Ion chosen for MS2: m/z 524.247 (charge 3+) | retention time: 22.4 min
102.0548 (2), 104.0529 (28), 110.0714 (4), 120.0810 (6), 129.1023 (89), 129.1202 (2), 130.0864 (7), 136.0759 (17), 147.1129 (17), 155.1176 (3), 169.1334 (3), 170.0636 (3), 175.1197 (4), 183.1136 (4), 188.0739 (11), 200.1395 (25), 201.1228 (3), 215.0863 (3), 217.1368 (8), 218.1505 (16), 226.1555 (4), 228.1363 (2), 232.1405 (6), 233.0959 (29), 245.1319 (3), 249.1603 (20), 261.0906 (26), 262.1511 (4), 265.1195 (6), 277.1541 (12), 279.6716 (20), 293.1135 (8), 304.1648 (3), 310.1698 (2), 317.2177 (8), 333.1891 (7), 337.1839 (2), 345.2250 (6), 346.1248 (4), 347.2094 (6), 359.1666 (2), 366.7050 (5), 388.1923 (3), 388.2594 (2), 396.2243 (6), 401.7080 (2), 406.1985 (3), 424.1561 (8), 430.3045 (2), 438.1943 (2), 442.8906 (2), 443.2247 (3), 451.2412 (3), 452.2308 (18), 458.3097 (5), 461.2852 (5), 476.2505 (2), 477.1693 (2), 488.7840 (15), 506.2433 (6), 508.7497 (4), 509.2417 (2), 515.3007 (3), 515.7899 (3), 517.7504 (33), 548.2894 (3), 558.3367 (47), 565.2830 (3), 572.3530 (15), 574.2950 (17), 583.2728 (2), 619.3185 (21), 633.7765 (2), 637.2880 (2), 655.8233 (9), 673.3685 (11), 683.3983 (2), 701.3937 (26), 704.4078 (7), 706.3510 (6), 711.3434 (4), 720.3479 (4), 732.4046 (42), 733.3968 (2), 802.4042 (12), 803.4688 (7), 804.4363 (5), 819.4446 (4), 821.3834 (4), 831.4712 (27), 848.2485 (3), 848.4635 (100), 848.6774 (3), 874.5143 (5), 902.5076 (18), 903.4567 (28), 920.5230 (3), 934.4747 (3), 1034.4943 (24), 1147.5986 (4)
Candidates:
1) MEYLMTEDPKASR (confident)
PTMs: none; Chemical formula: C66H107N17O23S2; Theoretical neutral mass: 1569.7167 Da; Explained intensity: 36%; Bond coverage: 12 of 12; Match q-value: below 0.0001; Organism: Cellulophaga lytica; Observed mass: 1569.719 Da; Residues whose order the peaks leave open: none
Peaks accounted for:
y5	558.3367
y9^2	517.7504
a2	233.0959
y8	903.4567
Imm-M	104.0529
b2	261.0906
y9	1034.4943
y5^2	279.6716
y8^2	452.2308
y10^2	574.2950
Imm-Y	136.0759
y7	802.4042
y6	673.3685
y11^2	655.8233
b3	424.1561
y3	333.1891
y4	461.2852
internal TED	346.1248
y1	175.1197
y2	262.1511
y12^2	720.3479
y9-18^2	508.7497
y12-18^2	711.3434
internal EYL	406.1985
y10-18^2	565.2830
y8-18^2	443.2247
y6^2	337.1839
y9-17^2	509.2417
y7^2	401.7080
internal MTED	477.1693
Imm-E	102.0548
Probably mixed in: RSDFIIVAK/2 at m/z 524.81, with y1 147.1129, y2 218.1505, y3 317.2177, b3 359.1666, y4 430.3045, b5 619.3185, b6 732.4046, b7 831.4712, b8 902.5076

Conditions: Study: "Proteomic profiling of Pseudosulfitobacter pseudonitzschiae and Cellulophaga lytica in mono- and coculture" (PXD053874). Species listed for the study: Cellulophaga lytica and Pseudosulfitobacter pseudonitzschiae. Sample details: material: cells from agar colonies; medium: RMAR agar (1.2% agar). Cleaved with trypsin. Note that the data were acquired on Orbitrap Exploris 480 with HCD fragmentation.